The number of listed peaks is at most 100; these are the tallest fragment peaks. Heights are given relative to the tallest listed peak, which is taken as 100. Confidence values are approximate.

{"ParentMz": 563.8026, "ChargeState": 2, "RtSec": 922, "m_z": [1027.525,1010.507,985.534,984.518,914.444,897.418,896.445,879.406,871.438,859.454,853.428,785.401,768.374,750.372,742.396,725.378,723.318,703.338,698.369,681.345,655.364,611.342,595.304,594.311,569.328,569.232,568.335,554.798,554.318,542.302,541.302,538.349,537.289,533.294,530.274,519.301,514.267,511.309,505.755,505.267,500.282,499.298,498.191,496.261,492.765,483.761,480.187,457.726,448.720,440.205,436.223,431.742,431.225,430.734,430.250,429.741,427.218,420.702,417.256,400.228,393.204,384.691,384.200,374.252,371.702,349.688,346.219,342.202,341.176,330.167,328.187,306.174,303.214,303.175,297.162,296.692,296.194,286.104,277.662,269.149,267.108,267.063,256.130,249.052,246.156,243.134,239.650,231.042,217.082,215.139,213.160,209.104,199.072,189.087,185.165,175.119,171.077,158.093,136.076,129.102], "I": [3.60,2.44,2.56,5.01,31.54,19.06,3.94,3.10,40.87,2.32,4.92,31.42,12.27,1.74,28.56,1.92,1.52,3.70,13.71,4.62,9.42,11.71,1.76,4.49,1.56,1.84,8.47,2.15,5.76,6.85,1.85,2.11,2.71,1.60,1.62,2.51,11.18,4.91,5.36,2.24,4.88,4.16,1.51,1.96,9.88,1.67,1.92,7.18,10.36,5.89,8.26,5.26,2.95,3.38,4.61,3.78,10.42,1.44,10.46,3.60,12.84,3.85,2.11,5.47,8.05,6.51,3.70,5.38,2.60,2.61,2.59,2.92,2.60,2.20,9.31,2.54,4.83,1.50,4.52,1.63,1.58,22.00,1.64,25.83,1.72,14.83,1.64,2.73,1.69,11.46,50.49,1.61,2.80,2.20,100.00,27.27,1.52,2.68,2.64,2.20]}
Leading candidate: VLESSGHAK[Carbamyl]R
Conf.: fairly confident, 85%
Error: +1.4 ppm
Share of listed intensity explained: 58%
From protein: Glycine--tRNA ligase (PTSG_06128, F2UC11)
Taxon: Salpingoeca rosetta
Neutral mass: 1125.591 Da
Assignments:
| m/z | ion |
|---|---|
| 158.093 | y1-NH3 |
| 175.119 | y1 |
| 185.165 | a2 |
| 189.087 | internal ES-CO |
| 199.072 | internal ES-H2O |
| 209.104 | internal HA |
| 213.160 | b2 |
| 215.139 | internal LE-CO |
| 217.082 | internal ES |
| 243.134 | internal LE |
| 306.174 | y5 2+ |
| 330.167 | internal LES |
| 341.176 | y6-NH3 2+ |
| 342.202 | b3 |
| 346.219 | y2 |
| 349.688 | y6 2+ |
| 384.200 | y7-H2O 2+ |
| 384.691 | y7-NH3 2+ |
| 393.204 | y7 2+ |
| 400.228 | y3-NH3 |
| 417.256 | y3 |
| 448.720 | y8-H2O 2+ |
| 457.726 | y8 2+ |
| 505.267 | y9-H2O 2+ |
| 505.755 | y9-NH3 2+ |
| 514.267 | y9 2+ |
| 537.289 | y4-NH3 |
| 554.318 | y4 |
| 554.798 | parent-H2O 2+ |
| 594.311 | y5-NH3 |
| 611.342 | y5 |
| 681.345 | y6-NH3 |
| 698.369 | y6 |
| 768.374 | y7-NH3 |
| 785.401 | y7 |
| 897.418 | y8-NH3 |
| 914.444 | y8 |
| 1010.507 | y9-NH3 |
| 1027.525 | y9 |

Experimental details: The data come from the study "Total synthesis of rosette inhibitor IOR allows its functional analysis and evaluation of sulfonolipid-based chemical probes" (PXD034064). Cleavage enzyme: trypsin.